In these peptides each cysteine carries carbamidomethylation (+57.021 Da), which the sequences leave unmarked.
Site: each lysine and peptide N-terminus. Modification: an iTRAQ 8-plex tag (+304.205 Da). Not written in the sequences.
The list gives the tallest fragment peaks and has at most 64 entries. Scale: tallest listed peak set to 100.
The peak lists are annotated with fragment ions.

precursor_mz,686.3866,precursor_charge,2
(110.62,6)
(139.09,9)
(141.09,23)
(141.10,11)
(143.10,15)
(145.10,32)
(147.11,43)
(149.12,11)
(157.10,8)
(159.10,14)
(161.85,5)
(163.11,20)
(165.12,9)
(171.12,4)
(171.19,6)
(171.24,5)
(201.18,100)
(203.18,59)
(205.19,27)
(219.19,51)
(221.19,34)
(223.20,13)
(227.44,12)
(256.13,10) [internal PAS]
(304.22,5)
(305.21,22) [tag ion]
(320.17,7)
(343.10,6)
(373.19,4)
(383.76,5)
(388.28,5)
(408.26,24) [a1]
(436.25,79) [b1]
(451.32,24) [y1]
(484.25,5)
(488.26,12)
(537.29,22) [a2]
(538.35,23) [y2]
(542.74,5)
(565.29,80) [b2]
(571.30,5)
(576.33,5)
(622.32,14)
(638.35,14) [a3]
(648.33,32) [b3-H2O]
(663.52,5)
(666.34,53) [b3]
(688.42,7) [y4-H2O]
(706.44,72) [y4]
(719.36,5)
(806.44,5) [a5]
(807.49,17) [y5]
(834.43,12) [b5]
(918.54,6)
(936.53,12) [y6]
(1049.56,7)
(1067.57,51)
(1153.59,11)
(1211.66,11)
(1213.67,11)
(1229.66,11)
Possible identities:
1. METPASK: 0.98
PTMs: only the fixed ones
Chemical formula: C45[13C]14H102N14[15N]2O18S
Calculated monoisotopic mass: 1370.7689 Da
Matched intensity: 42%

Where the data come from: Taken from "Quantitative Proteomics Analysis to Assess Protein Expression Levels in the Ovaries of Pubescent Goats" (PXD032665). Material from Capra hircus was analysed. Sample conditions: strain: Anhui white goat; material: ovary; itraq mix: prepubertal and pubertal ovaries. The digesting enzyme was trypsin. MS used: Q Exactive HF.